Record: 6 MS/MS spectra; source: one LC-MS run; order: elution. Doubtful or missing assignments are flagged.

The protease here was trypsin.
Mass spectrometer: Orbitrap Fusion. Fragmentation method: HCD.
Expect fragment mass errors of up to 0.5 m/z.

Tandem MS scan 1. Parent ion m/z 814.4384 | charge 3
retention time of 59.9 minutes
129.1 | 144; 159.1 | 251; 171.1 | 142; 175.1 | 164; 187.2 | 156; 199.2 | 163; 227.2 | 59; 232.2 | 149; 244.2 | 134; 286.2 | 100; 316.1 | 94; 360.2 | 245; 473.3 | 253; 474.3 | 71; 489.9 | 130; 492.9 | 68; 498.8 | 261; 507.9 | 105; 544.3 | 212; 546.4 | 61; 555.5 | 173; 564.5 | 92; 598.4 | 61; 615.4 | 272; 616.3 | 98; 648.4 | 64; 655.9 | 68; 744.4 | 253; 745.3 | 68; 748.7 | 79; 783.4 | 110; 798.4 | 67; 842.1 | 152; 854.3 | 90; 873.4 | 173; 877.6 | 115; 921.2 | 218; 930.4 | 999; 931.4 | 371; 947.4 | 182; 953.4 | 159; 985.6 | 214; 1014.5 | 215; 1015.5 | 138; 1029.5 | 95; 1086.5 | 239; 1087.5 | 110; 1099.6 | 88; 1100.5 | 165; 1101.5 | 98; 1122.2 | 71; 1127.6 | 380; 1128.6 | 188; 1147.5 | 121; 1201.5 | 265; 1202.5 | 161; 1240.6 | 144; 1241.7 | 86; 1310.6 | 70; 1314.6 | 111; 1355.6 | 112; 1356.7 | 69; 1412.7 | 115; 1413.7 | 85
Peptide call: VVINK[Acetyl]DTTTIIDGVGEEAAIQGR - 35%
Observed mass: 2440.293 Da
Peak labels: 171.1: a2, 175.1: y1, 199.2: b2, 232.2: y2, 360.2: y3, 473.3: y4, 474.3: y4 13C, 507.9: b9++, 544.3: y5, 564.5: b10++, 598.4: y6-NH3, 615.4: y6, 616.3: y6 13C, 744.4: y7, 745.3: y7 13C, 748.7: y21+++, 873.4: y8, 930.4: y9, 931.4: y9 13C, 1014.5: b9, 1015.5: b9 13C, 1029.5: y10, 1086.5: y11, 1087.5: y11 13C, 1099.6: a10, 1122.2: y21++, 1127.6: b10, 1128.6: b10 13C, 1201.5: y12, 1202.5: y12 13C, 1240.6: b11, 1241.7: b11 13C, 1314.6: y13, 1355.6: b12, 1356.7: b12 13C, 1412.7: b13, 1413.7: b13 13C

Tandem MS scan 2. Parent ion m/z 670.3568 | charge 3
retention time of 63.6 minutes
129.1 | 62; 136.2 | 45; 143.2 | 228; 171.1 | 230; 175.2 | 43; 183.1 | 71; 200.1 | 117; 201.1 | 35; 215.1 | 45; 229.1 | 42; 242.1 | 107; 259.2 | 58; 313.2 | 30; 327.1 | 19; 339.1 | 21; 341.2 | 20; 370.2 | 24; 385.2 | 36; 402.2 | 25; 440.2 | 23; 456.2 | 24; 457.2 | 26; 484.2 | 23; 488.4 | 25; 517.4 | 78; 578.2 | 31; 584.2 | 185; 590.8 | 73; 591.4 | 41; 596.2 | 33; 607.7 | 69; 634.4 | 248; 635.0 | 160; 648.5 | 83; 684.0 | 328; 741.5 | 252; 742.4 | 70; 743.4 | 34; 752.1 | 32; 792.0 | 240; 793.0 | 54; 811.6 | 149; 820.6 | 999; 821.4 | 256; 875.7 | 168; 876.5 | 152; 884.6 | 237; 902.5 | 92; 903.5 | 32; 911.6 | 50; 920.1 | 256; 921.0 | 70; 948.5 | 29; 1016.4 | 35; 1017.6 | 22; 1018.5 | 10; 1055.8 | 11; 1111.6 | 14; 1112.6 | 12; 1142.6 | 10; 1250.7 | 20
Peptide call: no peptide assigned
Observed mass: 2008.049 Da

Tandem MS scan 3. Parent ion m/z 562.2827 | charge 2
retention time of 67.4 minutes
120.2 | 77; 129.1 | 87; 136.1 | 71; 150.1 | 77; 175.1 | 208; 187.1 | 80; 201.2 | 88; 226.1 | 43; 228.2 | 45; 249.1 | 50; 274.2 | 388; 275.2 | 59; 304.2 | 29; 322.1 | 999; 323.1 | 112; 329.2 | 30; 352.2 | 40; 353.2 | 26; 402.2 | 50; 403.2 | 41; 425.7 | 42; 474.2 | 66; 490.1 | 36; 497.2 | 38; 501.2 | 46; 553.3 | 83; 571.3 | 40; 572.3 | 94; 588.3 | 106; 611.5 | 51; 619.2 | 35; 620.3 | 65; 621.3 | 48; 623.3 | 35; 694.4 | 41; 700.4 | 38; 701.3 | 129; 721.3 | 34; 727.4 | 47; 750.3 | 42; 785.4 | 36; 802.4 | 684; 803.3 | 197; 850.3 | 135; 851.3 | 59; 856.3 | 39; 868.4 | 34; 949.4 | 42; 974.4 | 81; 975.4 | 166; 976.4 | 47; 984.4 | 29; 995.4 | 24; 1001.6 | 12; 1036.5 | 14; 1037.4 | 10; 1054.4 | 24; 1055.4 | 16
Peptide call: [Carbamyl]-MFTINAEVR - 60%
Observed mass: 1122.551 Da
Peak labels: 120.2: immonium F, 175.1: y1, 274.2: y2, 304.2: b2-H2O, 322.1: b2, 403.2: y3, 474.2: y4, 553.3: parent-H2O++, 571.3: y5-NH3, 588.3: y5, 701.3: y6, 721.3: b6, 785.4: y7-NH3, 802.4: y7, 803.3: y7 13C, 850.3: b7, 851.3: b7 13C

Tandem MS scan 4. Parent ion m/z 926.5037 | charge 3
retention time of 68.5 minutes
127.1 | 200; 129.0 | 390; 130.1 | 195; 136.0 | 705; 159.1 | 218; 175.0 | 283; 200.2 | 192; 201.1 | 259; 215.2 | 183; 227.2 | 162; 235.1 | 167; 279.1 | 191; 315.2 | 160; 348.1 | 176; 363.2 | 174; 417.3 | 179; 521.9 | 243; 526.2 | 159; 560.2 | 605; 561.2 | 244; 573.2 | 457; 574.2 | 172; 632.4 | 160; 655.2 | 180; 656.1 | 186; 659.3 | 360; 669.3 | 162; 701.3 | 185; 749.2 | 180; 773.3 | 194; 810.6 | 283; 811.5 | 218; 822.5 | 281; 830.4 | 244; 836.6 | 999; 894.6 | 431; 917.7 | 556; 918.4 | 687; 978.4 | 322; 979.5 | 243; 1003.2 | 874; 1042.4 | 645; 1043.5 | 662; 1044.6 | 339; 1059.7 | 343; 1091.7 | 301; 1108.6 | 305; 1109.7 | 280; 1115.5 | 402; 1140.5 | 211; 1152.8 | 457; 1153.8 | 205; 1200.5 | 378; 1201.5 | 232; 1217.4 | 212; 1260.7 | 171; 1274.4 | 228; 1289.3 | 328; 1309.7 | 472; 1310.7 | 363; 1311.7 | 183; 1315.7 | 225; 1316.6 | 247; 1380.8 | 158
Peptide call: VTGSEGELGIYPGHAPLLTAIKPGMIR - 99%
PTMs: none; Share of listed intensity explained: 39%; Cleavages seen: 13 of 26; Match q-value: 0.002; Observed mass: 2776.489 Da; Peptide ends: one end was not made by the enzyme; Order not fixed by the main ion series: V1-T2, G3-S4, G6-E7, P12-H14, P16-I21, P23-I26
Peak labels: 136.0: immonium Y, 175.0: y1, 201.1: b2, 573.2: y5, 574.2: y5 13C, 669.3: y19+++, 701.3: y6, 773.3: b8, 830.4: b9, 836.6: y16++, 918.4: y17++, 1003.2: y19++, 1059.7: y20++, 1152.8: y22++, 1217.4: y23++, 1260.7: y24++ or b13, 1289.3: y25++, 1309.7: y12, 1310.7: y12 13C, 1380.8: y13

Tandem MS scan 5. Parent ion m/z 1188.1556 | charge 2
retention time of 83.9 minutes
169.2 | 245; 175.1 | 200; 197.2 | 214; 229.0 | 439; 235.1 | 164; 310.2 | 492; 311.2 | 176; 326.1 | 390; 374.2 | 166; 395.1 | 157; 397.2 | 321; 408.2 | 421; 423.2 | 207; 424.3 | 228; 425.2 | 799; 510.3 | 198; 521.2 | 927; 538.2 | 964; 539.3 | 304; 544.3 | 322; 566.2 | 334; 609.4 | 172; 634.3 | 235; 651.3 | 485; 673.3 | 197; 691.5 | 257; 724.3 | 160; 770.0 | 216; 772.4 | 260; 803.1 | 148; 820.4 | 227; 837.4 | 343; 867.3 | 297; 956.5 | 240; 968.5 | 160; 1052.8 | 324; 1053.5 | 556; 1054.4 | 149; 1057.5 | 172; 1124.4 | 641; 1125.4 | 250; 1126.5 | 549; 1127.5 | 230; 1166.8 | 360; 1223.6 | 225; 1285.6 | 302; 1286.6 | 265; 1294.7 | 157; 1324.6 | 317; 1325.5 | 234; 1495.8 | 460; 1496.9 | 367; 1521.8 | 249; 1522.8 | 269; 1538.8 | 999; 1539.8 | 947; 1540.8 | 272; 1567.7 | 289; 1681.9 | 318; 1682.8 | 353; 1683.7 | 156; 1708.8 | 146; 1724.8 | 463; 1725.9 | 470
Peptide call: NNPVLIGEPGVGK[Carbamyl]TAIVEGLAQR - 90%
PTMs: carbamylation on K13; Share of listed intensity explained: 53%; Cleavages seen: 14 of 22; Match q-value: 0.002; Observed mass: 2374.297 Da; Order not fixed by the main ion series: G7-E8, P9-V11, G12-K13, A15-I16, G19-L20, A21-Q22
Peak labels: 175.1: y1, 229.0: b2, 326.1: b3, 374.2: y3, 408.2: b4-NH3, 425.2: b4, 510.3: a5, 521.2: b5-NH3, 538.2: b5, 539.3: b5 13C, 544.3: y5, 634.3: b6-NH3, 651.3: b6, 673.3: y6, 770.0: y15++, 772.4: y7, 820.4: b8-NH3, 837.4: b8, 956.5: y9, 1057.5: y10, 1285.6: y12, 1286.6: y12 13C, 1521.8: y15-NH3, 1522.8: y15-NH3 13C, 1538.8: y15, 1539.8: y15 13C, 1724.8: y17, 1725.9: y17 13C

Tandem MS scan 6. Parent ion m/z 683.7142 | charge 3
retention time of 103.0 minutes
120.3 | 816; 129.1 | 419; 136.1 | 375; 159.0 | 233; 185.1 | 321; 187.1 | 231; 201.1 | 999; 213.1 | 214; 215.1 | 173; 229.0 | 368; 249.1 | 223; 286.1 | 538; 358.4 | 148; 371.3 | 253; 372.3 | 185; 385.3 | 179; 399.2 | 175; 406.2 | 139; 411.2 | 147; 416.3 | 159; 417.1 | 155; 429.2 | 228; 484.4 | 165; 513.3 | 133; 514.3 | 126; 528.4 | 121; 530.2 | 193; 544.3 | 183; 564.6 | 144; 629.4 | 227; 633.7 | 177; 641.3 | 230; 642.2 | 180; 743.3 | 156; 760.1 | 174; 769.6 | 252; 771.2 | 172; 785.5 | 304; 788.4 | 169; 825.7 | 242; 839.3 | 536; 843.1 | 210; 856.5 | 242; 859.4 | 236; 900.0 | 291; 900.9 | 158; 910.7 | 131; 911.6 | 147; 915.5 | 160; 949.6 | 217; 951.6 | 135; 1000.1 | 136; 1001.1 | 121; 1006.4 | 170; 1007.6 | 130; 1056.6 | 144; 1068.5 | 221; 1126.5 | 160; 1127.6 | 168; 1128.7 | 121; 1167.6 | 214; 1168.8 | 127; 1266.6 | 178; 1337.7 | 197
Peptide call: DLGILTVAVVTKPFN[Deamidated]FEGK - 90%
PTMs: deamidation on N15; Share of listed intensity explained: 41%; Cleavages seen: 10 of 18; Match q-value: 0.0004; Observed mass: 2048.121 Da; Order not fixed by the main ion series: D1-L2, T6-V7, T11-K12, P13-N15, F16-K19
Peak labels: 120.3: immonium F, 129.1: y1-H2O, 187.1: y2-NH3, 201.1: a2, 229.0: b2, 286.1: b3, 399.2: b4, 484.4: y8++ or a5, 513.3: y14+++, 633.7: y11++, 769.6: y14++, 785.5: b15++, 839.3: y7, 1068.5: y9, 1167.6: y10, 1168.8: y10 13C, 1266.6: y11, 1337.7: y12